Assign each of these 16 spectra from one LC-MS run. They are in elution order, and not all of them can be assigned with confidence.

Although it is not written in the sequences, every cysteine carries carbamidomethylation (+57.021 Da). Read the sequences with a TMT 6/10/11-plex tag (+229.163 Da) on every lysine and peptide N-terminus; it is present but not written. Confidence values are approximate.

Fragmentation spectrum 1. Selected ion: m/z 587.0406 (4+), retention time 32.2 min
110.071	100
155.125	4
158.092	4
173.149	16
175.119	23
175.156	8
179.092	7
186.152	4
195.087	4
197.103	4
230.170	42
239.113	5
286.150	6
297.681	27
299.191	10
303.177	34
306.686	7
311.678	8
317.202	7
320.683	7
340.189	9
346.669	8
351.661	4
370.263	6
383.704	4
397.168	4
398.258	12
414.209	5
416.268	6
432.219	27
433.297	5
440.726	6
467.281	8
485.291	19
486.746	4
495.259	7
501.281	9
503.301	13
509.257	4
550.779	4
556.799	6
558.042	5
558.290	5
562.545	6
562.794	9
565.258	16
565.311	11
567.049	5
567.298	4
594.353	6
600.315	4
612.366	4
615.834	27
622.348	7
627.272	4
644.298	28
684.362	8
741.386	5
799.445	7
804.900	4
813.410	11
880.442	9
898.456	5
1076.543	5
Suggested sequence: S[+79.9663]VSHGSNHTQKPDEQR
Probability: 60%
Other candidates: SVS[+79.9663]HGSNHTQKPDEQR (35%)
The doubt is over which residue is modified.
What each peak is, taking the likeliest candidate:
110.071,Imm-H
158.092,y(1)-NH3
175.119,y(1)
195.087,internal HG
230.170,cleaved tag
239.113,internal HT
286.150,y(2)-NH3
303.177,y(2)
311.678,b(4)-H3PO4++
340.189,b(5)-H3PO4++
351.661,b(4)-H2O++
383.704,b(6)-H3PO4++
397.168,b(1)
398.258,b(2)-H3PO4
414.209,y(3)-H2O
432.219,y(3)
440.726,b(7)-H3PO4++
485.291,b(3)-H3PO4
501.281,y(6)++
509.257,b(8)-H3PO4++
556.799,y(7)-NH3++
562.545,precursor-H3PO4++++
562.794,precursor-H3PO4++++ isotope
565.258,b(3)-H2O
565.311,y(7)++
615.834,y(8)++
622.348,b(4)-H3PO4
627.272,y(5)-NH3
644.298,y(5)
684.362,y(9)++
741.386,y(10)++
804.900,y(12)-NH3++
813.410,y(12)++
880.442,b(7)-H3PO4

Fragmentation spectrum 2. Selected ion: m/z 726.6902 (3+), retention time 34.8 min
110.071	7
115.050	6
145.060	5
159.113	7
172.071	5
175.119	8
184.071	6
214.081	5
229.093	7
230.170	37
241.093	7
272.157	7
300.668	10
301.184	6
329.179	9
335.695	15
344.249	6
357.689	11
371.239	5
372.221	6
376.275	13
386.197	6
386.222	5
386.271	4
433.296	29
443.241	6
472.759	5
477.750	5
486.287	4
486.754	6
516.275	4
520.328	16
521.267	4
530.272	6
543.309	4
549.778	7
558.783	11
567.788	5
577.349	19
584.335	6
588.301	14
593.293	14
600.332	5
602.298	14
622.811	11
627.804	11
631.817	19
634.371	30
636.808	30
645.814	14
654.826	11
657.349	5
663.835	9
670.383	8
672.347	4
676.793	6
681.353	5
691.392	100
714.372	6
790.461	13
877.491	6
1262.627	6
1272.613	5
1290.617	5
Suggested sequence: RTNS[+79.9663]TGGSSGSSVGGGSGK
Probability: 95%
What each peak is:
115.050,internal GG
145.060,internal GS
172.071,internal GGG
230.170,cleaved tag
301.184,b(3)++
335.695,b(4)-H3PO4++
376.275,y(1)
386.222,b(5)-H3PO4++
386.271,b(1)
433.296,y(2)
443.241,b(7)-H3PO4++
486.754,b(8)-H3PO4++
520.328,y(3)
530.272,b(9)-H3PO4++
558.783,b(10)-H3PO4++
577.349,y(4)
584.335,b(3)-NH3
602.298,b(11)-H3PO4++
634.371,y(5)
645.814,b(12)-H3PO4++
670.383,b(4)-H3PO4
691.392,y(6)
790.461,y(7)
877.491,y(8)
1290.617,b(12)-H3PO4

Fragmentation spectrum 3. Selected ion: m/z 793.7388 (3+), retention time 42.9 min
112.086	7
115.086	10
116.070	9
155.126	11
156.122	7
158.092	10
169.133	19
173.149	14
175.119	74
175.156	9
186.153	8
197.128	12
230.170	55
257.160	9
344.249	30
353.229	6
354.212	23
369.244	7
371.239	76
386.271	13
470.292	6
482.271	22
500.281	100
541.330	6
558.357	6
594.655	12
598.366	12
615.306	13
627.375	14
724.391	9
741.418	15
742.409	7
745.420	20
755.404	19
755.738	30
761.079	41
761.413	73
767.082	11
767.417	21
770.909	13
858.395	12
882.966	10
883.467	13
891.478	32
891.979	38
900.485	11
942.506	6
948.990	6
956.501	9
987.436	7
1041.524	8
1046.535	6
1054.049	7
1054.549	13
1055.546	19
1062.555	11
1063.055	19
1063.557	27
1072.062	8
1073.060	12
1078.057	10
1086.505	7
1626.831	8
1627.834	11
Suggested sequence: RTAS[+79.9663]NPKVENEDEPVR
Probability: 99%
What each peak is:
112.086,Imm-R-NH3
158.092,y(1)-NH3
169.133,internal PV-CO
175.119,y(1)
197.128,internal PV
230.170,cleaved tag
257.160,y(2)-NH3
353.229,y(3)-H2O
354.212,y(3)-NH3
371.239,y(3)
386.271,b(1)
470.292,b(2)-NH3
482.271,y(4)-H2O
500.281,y(4)
541.330,b(3)-NH3
558.357,b(3)
598.366,b(7)-H3PO4++
615.306,y(5)
627.375,b(4)-H3PO4
741.418,b(5)-H3PO4
761.079,precursor-H3PO4+++
761.413,b(9)++
770.909,y(11)++
858.395,y(7)
891.478,b(12)-H3PO4++
891.979,b(12)-H3PO4++ isotope
987.436,y(8)
1086.505,y(9)

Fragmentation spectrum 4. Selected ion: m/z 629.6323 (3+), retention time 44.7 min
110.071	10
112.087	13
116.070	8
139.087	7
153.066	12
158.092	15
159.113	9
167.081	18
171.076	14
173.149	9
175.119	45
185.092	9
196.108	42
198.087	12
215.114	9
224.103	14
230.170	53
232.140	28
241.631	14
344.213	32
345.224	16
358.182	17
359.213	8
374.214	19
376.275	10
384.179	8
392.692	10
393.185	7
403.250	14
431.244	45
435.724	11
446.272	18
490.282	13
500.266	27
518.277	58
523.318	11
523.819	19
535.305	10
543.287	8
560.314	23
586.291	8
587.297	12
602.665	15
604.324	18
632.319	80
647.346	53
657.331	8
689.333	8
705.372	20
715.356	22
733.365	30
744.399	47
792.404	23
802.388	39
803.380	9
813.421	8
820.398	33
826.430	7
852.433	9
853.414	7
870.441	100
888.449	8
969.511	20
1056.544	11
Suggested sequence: NSSNTSVGS[+79.9663]PSNTIGR
Probability: 99%
What each peak is:
112.087,Imm-R-NH3
158.092,y(1)-NH3
167.081,internal PS-H2O
175.119,y(1)
185.092,internal PS
215.114,y(2)-NH3
230.170,cleaved tag
232.140,y(2)
344.213,b(1)
345.224,y(3)
403.250,a(2)
431.244,b(2)
435.724,y(9)-H3PO4++
446.272,y(4)
490.282,a(3)
500.266,b(3)-H2O
518.277,b(3)
543.287,y(5)-NH3
560.314,y(5)
604.324,a(4)
632.319,b(4)
647.346,y(6)
705.372,a(5)
715.356,b(5)-H2O
733.365,b(5)
744.399,y(7)
792.404,a(6)
802.388,b(6)-H2O
803.380,b(6)-NH3
813.421,y(8)-H3PO4
820.398,b(6)
870.441,y(9)-H3PO4
969.511,y(10)-H3PO4
1056.544,y(11)-H3PO4

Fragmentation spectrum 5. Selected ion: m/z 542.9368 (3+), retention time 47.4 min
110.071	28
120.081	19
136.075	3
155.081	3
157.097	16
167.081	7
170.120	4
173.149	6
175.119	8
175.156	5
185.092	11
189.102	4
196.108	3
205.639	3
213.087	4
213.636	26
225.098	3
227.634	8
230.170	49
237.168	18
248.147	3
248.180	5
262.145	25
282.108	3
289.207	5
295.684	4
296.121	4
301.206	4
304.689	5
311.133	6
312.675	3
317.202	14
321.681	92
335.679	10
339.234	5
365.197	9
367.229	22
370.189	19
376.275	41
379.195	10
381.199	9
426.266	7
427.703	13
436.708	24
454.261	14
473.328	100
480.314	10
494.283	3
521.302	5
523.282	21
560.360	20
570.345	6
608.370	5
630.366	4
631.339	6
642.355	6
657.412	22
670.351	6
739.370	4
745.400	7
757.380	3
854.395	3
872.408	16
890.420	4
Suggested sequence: SHS[+79.9663]FSDPSPK
Probability: 99%
What each peak is:
110.071,Imm-H
120.081,Imm-F
157.097,internal PS-CO
167.081,internal PS-H2O
185.092,internal PS
213.087,internal DP
227.634,b(2)++
230.170,cleaved tag
237.168,y(2)++
262.145,b(3)-H3PO4++
289.207,a(1)
311.133,b(3)++
317.202,b(1)
335.679,b(4)-H3PO4++
376.275,y(1)
379.195,b(5)-H3PO4++
426.266,a(2)
436.708,b(6)-H3PO4++
454.261,b(2)
473.328,y(2)
523.282,b(3)-H3PO4
560.360,y(3)
657.412,y(4)
670.351,b(4)-H3PO4
757.380,b(5)-H3PO4
872.408,b(6)-H3PO4

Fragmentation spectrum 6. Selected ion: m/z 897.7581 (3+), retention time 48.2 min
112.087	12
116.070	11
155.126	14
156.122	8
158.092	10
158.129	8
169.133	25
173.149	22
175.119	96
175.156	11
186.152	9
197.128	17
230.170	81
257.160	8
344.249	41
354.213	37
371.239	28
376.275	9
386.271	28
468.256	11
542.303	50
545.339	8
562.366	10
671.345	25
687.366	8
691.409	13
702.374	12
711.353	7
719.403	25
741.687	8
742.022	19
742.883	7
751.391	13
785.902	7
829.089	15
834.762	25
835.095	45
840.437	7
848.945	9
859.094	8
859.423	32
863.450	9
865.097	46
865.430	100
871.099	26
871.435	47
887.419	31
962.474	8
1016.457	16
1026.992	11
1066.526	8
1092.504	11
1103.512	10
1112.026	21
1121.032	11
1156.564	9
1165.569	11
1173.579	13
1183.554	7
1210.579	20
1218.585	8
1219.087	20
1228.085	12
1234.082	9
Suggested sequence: RGFEGSCS[+79.9663]QKESEEGNPVR
Probability: 98%
What each peak is:
112.087,Imm-R-NH3
158.092,y(1)-NH3
175.119,y(1)
230.170,cleaved tag
257.160,y(2)-NH3
354.213,y(3)-NH3
371.239,y(3)
386.271,b(1)
468.256,y(4)-NH3
542.303,y(5)
562.366,a(3)
671.345,y(6)
687.366,y(10)++
691.409,a(4)
702.374,b(4)-NH3
719.403,b(4)
742.883,y(11)-NH3++
751.391,y(11)++
785.902,y(12)-H3PO4++
863.450,b(6)
865.097,precursor-H3PO4+++
865.430,precursor-H3PO4+++ isotope
887.419,y(8)
1016.457,y(9)
1092.504,b(8)-H3PO4
1112.026,b(16)-H3PO4++

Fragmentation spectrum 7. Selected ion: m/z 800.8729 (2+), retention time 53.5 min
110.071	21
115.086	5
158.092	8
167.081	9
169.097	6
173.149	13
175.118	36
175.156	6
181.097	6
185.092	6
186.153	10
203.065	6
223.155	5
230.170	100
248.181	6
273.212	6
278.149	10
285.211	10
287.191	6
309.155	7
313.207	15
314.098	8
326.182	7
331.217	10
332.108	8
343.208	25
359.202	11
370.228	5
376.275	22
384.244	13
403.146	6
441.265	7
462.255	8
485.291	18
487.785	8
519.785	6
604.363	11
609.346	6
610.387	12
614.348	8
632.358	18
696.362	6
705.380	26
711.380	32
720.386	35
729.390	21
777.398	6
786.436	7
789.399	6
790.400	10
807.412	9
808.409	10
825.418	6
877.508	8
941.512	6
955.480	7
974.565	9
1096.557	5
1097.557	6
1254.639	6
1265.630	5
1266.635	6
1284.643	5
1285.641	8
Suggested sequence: M[+15.9949]ATFPGPGSS[+79.9663]PAR
Probability: 65%
Other candidates: M[+15.9949]AT[+79.9663]FPGPGSSPAR (15%); M[+15.9949]ATFPGPGS[+79.9663]SPAR (10%)
The doubt is over which residue is modified.
What each peak is, taking the likeliest candidate:
158.092,y(1)-NH3
175.118,y(1)
230.170,cleaved tag
326.182,y(3)-NH3
343.208,y(3)
384.244,b(2)-CH4SO
485.291,b(3)-CH4SO
632.358,b(4)-CH4SO
696.362,b(4)
786.436,b(6)-CH4SO
807.412,y(9)-H3PO4

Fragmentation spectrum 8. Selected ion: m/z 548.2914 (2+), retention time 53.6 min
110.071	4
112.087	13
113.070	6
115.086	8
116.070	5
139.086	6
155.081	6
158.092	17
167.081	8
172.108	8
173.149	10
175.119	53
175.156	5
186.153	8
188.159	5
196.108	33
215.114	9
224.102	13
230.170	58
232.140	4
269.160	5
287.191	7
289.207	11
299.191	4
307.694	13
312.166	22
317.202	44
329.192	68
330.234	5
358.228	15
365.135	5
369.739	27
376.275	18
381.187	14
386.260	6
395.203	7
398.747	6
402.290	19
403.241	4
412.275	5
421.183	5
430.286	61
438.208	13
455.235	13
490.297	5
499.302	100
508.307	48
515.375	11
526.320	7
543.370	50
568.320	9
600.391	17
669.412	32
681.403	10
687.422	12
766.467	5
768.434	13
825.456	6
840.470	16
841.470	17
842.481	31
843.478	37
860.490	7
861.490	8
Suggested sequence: SLIGS[+79.9663]PGR
Probability: 99%
What each peak is:
112.087,Imm-R-NH3
155.081,internal PG
158.092,y(1)-NH3
175.119,y(1)
215.114,y(2)-NH3
230.170,cleaved tag
232.140,y(2)
289.207,a(1)
312.166,y(3)-NH3
317.202,b(1)
329.192,y(3)
381.187,y(7)-H2O++
402.290,a(2)
412.275,b(2)-H2O
430.286,b(2)
455.235,y(5)-H3PO4
499.302,precursor-H3PO4++
515.375,a(3)
543.370,b(3)
568.320,y(6)-H3PO4
600.391,b(4)
669.412,b(5)-H3PO4
681.403,y(7)-H3PO4
766.467,b(6)-H3PO4

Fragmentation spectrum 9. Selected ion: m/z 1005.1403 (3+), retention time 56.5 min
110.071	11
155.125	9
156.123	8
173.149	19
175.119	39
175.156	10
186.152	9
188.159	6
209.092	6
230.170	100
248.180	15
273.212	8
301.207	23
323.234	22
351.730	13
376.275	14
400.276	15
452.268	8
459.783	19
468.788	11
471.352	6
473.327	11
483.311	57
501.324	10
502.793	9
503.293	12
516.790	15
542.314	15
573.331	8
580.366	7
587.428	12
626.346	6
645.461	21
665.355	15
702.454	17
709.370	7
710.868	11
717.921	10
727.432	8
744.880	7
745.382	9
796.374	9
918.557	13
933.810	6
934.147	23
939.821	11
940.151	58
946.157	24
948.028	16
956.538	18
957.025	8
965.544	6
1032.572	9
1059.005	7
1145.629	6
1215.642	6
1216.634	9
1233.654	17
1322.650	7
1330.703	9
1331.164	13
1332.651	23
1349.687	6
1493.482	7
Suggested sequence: KDSNELS[+79.9663]DS[+79.9663]AGEEDSADLKR
Probability: 90%
What each peak is:
175.119,y(1)
230.170,cleaved tag
323.234,y(3)++
351.730,b(2)++
452.268,b(4)++
459.783,y(6)++
516.790,b(5)++
573.331,b(6)++
587.428,b(1)
645.461,y(3)
665.355,b(8)-H3PO4++
702.454,b(2)
744.880,y(12)-H3PO4++
745.382,y(12)-H3PO4++ isotope
918.557,y(6)
1032.572,b(5)

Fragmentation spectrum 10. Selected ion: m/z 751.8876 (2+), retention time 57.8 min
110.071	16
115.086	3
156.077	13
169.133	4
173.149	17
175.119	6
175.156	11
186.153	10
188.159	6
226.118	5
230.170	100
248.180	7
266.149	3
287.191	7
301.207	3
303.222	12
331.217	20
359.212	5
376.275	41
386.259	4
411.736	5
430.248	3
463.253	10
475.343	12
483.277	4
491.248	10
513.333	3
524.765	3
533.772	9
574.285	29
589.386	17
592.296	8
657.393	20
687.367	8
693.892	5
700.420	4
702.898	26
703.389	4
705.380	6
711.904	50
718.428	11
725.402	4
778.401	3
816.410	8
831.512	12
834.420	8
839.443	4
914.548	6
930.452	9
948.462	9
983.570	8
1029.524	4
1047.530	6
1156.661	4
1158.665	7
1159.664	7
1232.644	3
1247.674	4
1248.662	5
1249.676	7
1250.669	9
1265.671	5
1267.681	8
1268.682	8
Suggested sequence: TCT[+79.9663]LENVK
Probability: 99%
What each peak is:
230.170,cleaved tag
303.222,a(1)
331.217,b(1)
376.275,y(1)
463.253,a(2)
475.343,y(2)
491.248,b(2)
574.285,b(3)-H3PO4
589.386,y(3)
687.367,b(4)-H3PO4
700.420,y(4)-H2O
702.898,precursor-H3PO4++
718.428,y(4)
816.410,b(5)-H3PO4
831.512,y(5)
914.548,y(6)-H3PO4
930.452,b(6)-H3PO4
1029.524,b(7)-H3PO4

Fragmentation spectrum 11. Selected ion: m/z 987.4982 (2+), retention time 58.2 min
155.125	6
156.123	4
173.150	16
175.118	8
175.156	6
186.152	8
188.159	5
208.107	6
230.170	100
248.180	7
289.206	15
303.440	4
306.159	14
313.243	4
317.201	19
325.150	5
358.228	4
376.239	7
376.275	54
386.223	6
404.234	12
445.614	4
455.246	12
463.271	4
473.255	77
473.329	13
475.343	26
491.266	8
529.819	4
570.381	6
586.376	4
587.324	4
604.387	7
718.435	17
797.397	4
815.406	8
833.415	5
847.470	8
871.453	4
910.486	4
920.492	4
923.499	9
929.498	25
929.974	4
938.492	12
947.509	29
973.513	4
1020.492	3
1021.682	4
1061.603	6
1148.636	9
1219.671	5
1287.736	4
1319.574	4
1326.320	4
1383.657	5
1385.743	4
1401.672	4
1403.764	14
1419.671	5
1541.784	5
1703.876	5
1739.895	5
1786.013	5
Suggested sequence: SSSPS[+79.9663]ASLTENEVK
Probability: 60%
Other candidates: SSS[+79.9663]PSASLTENEVK (35%)
The doubt is over which residue is modified.
What each peak is, taking the likeliest candidate:
230.170,cleaved tag
289.206,a(1)
317.201,b(1)
376.239,a(2)
376.275,y(1)
386.223,b(2)-H2O
404.234,b(2)
463.271,a(3)
473.255,b(3)-H2O
475.343,y(2)
491.266,b(3)
586.376,y(3)-H2O
604.387,y(3)
718.435,y(4)
815.406,b(7)-H3PO4
847.470,y(5)
1061.603,y(7)
1148.636,y(8)
1219.671,y(9)
1385.743,y(11)-H3PO4
1401.672,b(12)-H3PO4

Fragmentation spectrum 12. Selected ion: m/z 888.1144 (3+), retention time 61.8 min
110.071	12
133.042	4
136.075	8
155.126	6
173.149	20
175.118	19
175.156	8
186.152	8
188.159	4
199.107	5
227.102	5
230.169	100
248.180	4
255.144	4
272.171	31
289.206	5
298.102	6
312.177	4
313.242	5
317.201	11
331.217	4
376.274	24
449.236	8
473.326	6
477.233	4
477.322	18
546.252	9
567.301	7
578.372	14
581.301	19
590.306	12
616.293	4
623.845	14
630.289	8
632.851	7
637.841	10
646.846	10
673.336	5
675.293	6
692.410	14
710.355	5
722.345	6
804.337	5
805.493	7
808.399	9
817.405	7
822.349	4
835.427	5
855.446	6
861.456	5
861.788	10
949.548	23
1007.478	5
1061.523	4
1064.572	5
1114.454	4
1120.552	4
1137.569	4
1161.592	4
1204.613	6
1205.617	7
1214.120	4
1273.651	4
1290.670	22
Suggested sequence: SCS[+79.9663]EEKIPEDGSLNTTK
Probability: 99%
What each peak is:
133.042,Imm-C(cam)
230.169,cleaved tag
289.206,a(1)
317.201,b(1)
376.274,y(1)
449.236,a(2)
477.233,b(2)
477.322,y(2)
546.252,b(3)-H3PO4
578.372,y(3)
581.301,b(6)-H3PO4++
630.289,b(6)++
637.841,b(7)-H3PO4++
675.293,b(4)-H3PO4
692.410,y(4)
804.337,b(5)-H3PO4
805.493,y(5)
808.399,b(10)-H3PO4++
855.446,precursor-H3PO4+++
949.548,y(7)
1064.572,y(8)
1161.592,b(6)-H3PO4
1273.651,y(10)-NH3
1290.670,y(10)

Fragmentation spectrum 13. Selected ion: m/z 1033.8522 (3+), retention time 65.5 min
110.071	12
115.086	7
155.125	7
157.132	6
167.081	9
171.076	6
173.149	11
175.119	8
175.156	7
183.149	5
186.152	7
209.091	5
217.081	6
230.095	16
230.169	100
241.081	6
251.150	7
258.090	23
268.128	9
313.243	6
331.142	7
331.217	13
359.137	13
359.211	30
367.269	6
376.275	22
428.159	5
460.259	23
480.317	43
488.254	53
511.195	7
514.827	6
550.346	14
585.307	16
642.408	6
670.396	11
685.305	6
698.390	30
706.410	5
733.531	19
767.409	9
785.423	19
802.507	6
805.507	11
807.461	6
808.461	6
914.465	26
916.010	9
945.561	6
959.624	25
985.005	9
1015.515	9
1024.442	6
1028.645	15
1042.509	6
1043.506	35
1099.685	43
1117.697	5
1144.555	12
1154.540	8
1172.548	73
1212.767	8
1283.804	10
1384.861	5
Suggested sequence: EEPLSEEEPCTSTAIAS[+79.9663]PEKK
Probability: 99%
What each peak is:
217.081,internal SE
230.095,internal PC-CO
230.169,cleaved tag
258.090,internal PC
331.217,a(1)
359.137,internal PCT
359.211,b(1)
367.269,y(2)++
376.275,y(1)
460.259,a(2)
480.317,y(4)++
488.254,b(2)
514.827,y(5)-H3PO4++
550.346,y(6)-H3PO4++
585.307,b(3)
642.408,y(8)-H3PO4++
670.396,a(4)
685.305,internal PLSEEE
698.390,b(4)
733.531,y(2)
767.409,b(5)-H2O
785.423,b(5)
914.465,b(6)
959.624,y(4)
1015.515,a(7)
1028.645,y(5)-H3PO4
1043.506,b(7)
1099.685,y(6)-H3PO4
1144.555,a(8)
1154.540,b(8)-H2O
1172.548,b(8)
1212.767,y(7)-H3PO4
1283.804,y(8)-H3PO4
1384.861,y(9)-H3PO4

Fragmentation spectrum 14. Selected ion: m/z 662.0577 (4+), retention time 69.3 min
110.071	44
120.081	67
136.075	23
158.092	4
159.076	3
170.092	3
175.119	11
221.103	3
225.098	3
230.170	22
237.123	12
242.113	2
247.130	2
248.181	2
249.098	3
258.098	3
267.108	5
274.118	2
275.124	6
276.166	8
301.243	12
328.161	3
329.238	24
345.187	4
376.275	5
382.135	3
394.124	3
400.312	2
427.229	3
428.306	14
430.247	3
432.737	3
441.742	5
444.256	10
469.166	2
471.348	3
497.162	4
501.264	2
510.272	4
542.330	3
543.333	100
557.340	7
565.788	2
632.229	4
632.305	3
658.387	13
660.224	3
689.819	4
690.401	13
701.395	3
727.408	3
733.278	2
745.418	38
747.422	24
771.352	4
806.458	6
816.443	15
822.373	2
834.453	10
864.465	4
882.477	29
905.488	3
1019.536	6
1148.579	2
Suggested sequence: VVDFGSATYDDEHHSTLVS[+79.9663]TR
Probability: 95%
Other candidates: VVDFGSATYDDEHHSTLVST[+79.9663]R (5%)
The doubt is over which residue is modified.
What each peak is, taking the likeliest candidate:
110.071,Imm-H
120.081,Imm-F
136.075,Imm-Y
158.092,y(1)-NH3
159.076,internal SA
175.119,y(1)
225.098,internal HS
230.170,cleaved tag
247.130,internal HH-CO
249.098,internal EH-H2O
267.108,internal EH
275.124,internal HH
276.166,y(2)
301.243,a(1)
328.161,y(5)++
329.238,b(1)
345.187,y(3)-H3PO4
382.135,internal DEH
394.124,internal YDD
400.312,a(2)
428.306,b(2)
441.742,y(8)-H3PO4++
444.256,y(4)-H3PO4
497.162,internal DDEH
510.272,y(9)-H3PO4++
543.333,b(3)
557.340,y(5)-H3PO4
632.305,y(11)-H3PO4++
658.387,y(6)-H3PO4
689.819,y(12)-H3PO4++
690.401,b(4)
745.418,y(7)-H3PO4
747.422,b(5)
771.352,y(13)-H3PO4++
806.458,a(6)
816.443,b(6)-H2O
834.453,b(6)
882.477,y(8)-H3PO4
905.488,b(7)
1019.536,y(9)-H3PO4
1148.579,y(10)-H3PO4

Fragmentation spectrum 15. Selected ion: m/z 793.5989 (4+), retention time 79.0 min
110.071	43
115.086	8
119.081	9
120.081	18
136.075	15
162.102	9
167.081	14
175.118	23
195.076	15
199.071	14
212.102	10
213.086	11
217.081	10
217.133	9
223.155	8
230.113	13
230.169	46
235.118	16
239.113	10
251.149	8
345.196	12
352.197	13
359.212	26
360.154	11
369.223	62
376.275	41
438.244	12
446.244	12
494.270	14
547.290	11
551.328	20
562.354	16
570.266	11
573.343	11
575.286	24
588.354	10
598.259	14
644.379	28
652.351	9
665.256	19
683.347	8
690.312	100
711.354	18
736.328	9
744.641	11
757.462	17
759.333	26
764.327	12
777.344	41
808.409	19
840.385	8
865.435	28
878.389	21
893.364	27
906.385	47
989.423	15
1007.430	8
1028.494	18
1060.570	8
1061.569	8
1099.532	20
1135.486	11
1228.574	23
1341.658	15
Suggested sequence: ESEDSETQPFDTHLEAYGPCLS[+79.9663]PPR
Probability: 99%
What each peak is:
110.071,Imm-H
120.081,Imm-F
136.075,Imm-Y
175.118,y(1)
199.071,internal SE-H2O
212.102,internal TQ-H2O
217.081,internal SE
223.155,internal HL-CO
230.113,internal TQ
230.169,cleaved tag
239.113,internal TH
251.149,internal HL
352.197,y(3)-NH3
359.212,b(1)
360.154,internal PFD
369.223,y(3)
438.244,y(4)-H3PO4
446.244,b(2)
547.290,a(3)
551.328,y(5)-H3PO4
575.286,b(3)
598.259,y(15)+++
690.312,b(4)
711.354,y(6)-H3PO4
759.333,b(5)-H2O
777.344,b(5)
808.409,y(7)-H3PO4
865.435,y(8)-H3PO4
878.389,a(6)
906.385,b(6)
989.423,b(7)-H2O
1007.430,b(7)
1028.494,y(9)-H3PO4
1099.532,y(10)-H3PO4
1135.486,b(8)
1228.574,y(11)-H3PO4
1341.658,y(12)-H3PO4

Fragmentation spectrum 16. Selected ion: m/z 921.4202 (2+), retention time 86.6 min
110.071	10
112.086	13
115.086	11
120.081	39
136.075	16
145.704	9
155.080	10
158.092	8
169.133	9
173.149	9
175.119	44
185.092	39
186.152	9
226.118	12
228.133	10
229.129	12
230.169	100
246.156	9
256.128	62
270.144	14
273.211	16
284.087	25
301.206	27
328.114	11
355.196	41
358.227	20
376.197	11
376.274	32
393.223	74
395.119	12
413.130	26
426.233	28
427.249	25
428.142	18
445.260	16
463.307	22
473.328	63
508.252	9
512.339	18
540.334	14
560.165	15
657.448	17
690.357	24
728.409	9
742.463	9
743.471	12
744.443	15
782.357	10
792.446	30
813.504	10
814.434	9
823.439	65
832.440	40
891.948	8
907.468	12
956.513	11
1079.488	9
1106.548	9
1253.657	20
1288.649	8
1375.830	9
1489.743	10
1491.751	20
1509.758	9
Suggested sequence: AGS[+79.9663]ISTLDS[+79.9663]LDFAR
Probability: 70%
Other candidates: AGSIS[+79.9663]TLDS[+79.9663]LDFAR (15%); AGSIST[+79.9663]LDS[+79.9663]LDFAR (10%)
The doubt is over which residue is modified.
What each peak is, taking the likeliest candidate:
112.086,Imm-R-NH3
120.081,Imm-F
158.092,y(1)-NH3
175.119,y(1)
229.129,y(2)-NH3
230.169,cleaved tag
246.156,y(2)
273.211,a(1)
301.206,b(1)
358.227,b(2)
376.197,y(3)-NH3
393.223,y(3)
427.249,b(3)-H3PO4
508.252,y(4)
540.334,b(4)-H3PO4
690.357,y(6)-H3PO4
728.409,b(6)-H3PO4
956.513,b(8)-H3PO4
1106.548,y(10)-H3PO4

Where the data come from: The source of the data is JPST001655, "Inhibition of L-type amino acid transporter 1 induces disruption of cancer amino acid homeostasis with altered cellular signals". Organism of origin: Homo sapiens. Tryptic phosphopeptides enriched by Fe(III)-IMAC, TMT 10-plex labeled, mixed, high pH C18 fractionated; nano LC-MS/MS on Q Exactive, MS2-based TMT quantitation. Recorded for this sample: material: biliary tract cancer cells; strain: KKU-100; time: 15 min; extract: Fe(III)-IMAC phosphopeptide enrichment. The digest was prepared with trypsin. Source instrument: Q Exactive.